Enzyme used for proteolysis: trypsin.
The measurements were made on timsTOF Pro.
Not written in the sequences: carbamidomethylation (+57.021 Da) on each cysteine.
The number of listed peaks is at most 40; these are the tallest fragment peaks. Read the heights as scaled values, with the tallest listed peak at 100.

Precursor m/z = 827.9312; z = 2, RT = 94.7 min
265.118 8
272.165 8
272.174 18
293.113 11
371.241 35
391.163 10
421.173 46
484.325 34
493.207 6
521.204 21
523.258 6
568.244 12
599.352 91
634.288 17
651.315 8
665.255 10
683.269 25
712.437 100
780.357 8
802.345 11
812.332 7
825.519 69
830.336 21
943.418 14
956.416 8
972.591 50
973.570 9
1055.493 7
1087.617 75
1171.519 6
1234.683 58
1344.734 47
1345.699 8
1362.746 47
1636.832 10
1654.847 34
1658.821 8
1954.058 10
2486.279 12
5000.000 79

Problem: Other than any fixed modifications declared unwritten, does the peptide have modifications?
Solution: No.

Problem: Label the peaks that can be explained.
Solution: 272.174 (y2 +PR) | 371.241 (y3 +V) | 484.325 (y4 +I) | 599.352 (y5 +D) | 712.437 (y6 +I) | 825.519 (y7 +L) | 972.591 (y8 +F) | 1087.617 (y9 +D) | 1234.683 (y10 +F) | 1362.746 (y11 +Q) | 293.113 (b2 +YE) | 421.173 (b3 +Q) | 568.244 (b4 +F) | 683.269 (b5 +D) | 830.336 (b6 +F) | 943.418 (b7 +L) | 1171.519 (b9 +ID) | 1344.734 (y11-H2O) | 665.255 (b5-H2O) | 812.332 (b6-H2O) | 265.118 (a2) | 802.345 (a6) | 1654.847 (prec) | 391.163 (int(QFD)) | 523.258 (int(FDFL))

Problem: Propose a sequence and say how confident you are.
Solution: YEQFDFLIDIVPR (confidence 0.99)

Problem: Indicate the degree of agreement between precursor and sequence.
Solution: Taking 827.9274 as the calculated m/z, the error equals +4.6 ppm.

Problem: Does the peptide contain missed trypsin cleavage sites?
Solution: Zero.

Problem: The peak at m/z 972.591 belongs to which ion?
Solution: The annotation at m/z 972.591 is y8, which stands for the last 8 residues (FLIDIVPR), charge 1+.

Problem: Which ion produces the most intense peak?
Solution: The signal at m/z 712.437 is annotated y6: the last 6 residues (IDIVPR), charge 1+.